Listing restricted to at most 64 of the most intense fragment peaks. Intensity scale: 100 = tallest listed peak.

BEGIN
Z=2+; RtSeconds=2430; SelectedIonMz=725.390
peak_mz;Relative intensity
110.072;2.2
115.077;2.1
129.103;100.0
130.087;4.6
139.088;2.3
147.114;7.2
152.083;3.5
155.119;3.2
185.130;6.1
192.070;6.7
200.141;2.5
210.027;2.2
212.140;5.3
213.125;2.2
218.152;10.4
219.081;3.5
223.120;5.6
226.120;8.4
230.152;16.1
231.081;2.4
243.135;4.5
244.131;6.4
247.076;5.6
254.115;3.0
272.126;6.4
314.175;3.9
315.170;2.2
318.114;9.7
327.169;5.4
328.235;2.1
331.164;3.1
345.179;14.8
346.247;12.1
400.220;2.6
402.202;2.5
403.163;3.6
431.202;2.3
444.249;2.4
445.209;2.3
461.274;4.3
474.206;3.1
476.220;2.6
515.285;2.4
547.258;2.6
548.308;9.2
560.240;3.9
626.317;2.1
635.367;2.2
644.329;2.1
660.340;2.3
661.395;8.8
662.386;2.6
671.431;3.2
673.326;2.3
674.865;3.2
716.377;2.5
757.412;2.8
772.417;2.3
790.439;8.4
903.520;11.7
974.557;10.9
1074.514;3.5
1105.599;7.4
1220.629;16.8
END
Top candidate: TKDMALELSDKAK
Confidence: 0.99
Molecular formula: C61H108N16O22S
Cleavages seen: 12 of 12
Protein match: ATP-dependent Clp protease ATP-binding subunit ClpC1 (clpC1, A0R574)
Protein positions: 744-756
Annotation: 147.11 -> y1, 218.15 -> y2, 346.25 -> y3, 461.27 -> y4, 548.31 -> y5, 661.40 -> y6, 790.44 -> y7, 903.52 -> y8, 974.56 -> y9, 1105.60 -> y10, 1220.63 -> y11, 674.87 -> y12++, 230.15 -> b2, 345.18 -> b3, 476.22 -> b4, 547.26 -> b5, 660.34 -> b6, 129.10 -> y1-H2O, 130.09 -> y1-NH3, 200.14 -> y2-H2O, 328.24 -> y3-H2O, 444.25 -> y4-NH3, 212.14 -> b2-H2O, 213.13 -> b2-NH3, 327.17 -> b3-H2O, 185.13 -> internal AL, 219.08 -> internal DM-CO, 243.14 -> internal LE, 244.13 -> internal KD, 247.08 -> internal DM, 314.18 -> internal ALE, 315.17 -> internal DKA, 318.11 -> internal DMA, 331.16 -> internal SDK, 402.20 -> internal SDKA, 431.20 -> internal DMAL

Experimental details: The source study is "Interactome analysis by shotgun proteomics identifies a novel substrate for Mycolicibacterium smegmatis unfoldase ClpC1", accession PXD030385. The sample material stems from Mycolicibacterium smegmatis MC2 155. Recorded for this sample: strain: MC2155; treatment: anti-FLAG co-immunoprecipitation. Protease for the digest: trypsin. The instrument used was Q Exactive.